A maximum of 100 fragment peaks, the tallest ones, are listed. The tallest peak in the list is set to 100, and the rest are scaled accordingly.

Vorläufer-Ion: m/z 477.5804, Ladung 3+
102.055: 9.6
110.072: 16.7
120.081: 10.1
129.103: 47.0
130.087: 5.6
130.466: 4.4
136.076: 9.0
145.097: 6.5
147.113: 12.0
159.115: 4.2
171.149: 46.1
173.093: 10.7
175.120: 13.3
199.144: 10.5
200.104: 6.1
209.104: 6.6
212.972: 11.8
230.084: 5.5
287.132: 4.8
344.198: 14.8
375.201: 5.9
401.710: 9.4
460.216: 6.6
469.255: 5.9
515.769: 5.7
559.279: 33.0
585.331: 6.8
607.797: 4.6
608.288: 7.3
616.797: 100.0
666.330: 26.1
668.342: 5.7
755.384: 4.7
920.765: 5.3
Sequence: VVDSVEDEVQRR - 0.99
Modified residues: none | Calculated monoisotopic mass: 1429.7161 Da | Precursor error: +2.3 ppm | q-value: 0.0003 | Protein match: Phenylalanine--tRNA ligase alpha subunit (FARSA, A7MBD4) | Position in protein: 128-139 | Precursor neutral mass: 1429.719 Da | Stretches of unproven order: V5-E6, E8-R11
Marked peaks:
175.120  y1
344.198  y5^2
401.710  y6^2
515.769  y8^2
559.279  y9^2
616.797  y10^2
666.330  y11^2
199.144  b2
607.797  y10-H2O^2
608.288  y10-NH3^2
171.149  a2
102.055  immonium E

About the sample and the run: The material is from Bos taurus. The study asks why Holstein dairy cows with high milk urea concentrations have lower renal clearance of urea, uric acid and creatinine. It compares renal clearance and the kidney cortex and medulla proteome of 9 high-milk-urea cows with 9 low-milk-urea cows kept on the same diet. The sample: strain: German Holstein; material: kidney cortex and medulla; medium: total mixed ration, 15% crude protein. Digestion protease: trypsin. The mass spectrometer was Q Exactive HF.